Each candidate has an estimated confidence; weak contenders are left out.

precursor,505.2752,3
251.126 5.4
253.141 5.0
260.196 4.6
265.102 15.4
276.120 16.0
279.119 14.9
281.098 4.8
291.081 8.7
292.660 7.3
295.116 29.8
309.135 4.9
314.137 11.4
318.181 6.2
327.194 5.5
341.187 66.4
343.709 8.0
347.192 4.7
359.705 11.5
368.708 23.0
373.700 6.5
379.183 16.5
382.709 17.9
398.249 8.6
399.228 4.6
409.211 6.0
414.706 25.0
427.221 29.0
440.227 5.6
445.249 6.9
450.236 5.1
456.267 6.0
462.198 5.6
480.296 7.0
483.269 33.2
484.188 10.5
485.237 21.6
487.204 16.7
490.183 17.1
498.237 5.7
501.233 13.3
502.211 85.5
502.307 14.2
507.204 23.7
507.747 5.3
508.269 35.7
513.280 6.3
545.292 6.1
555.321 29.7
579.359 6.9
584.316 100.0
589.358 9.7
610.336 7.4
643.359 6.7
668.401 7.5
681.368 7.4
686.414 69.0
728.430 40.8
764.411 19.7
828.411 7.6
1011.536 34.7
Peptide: AGLRGEPM(ox)PSELKL
Confidence in the match: 0.99
Lower-ranked matches: none
Chemical formula: C65H112N18O21S
Intensity explained: 40%
Backbone bonds with an ion: 6 of 13
Protein match: Glyoxylate reductase/hydroxypyruvate reductase (Cadr_000015886, A0A5N4EAT7)
Organism: Camelus dromedarius
Stretches of unproven order: A1-R4, G5-E6, S10-L12, K13-L14
Ion assignments: y2 +KL 260.196 | y5 +SEL 589.358 | y6 +P 686.414 | y6 2+ 343.709 | b4 398.249 | b6 +GE 584.316 | b6 2+ 292.660 | b7 +P 681.368 | b7 2+ 341.187 | b8 +M(ox) 828.411 | b8 2+ 414.706 | y6-H2O 668.401 | b8-CH4SO 764.411 | b10-NH3 2+ 498.237 | PSE internal 314.137 | PSEL internal 427.221 | RGEP internal 440.227 | PSELK internal 555.321

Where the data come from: The sample originates from Camelus dromedarius. Seasonal peptidomics of the dromedary camel supraoptic nucleus, part of a study linking hypothalamo-neurohypophyseal system adaptation to summer dehydration. Tissue extracts from summer (n=3) and winter (n=4) animals were pooled by season, fractionated by HPLC, and peptide-containing fractions were characterized by LC-MS/MS for qualitative comparison. Sample details: run type: fraction series; material: supraoptic nucleus; setting: summer; extract: aqueous 2,5-dihydroxybenzoic acid extract, C18 HPLC fraction. The experiment did not involve protease digestion of the sample. The mass spectrometer was impact HD.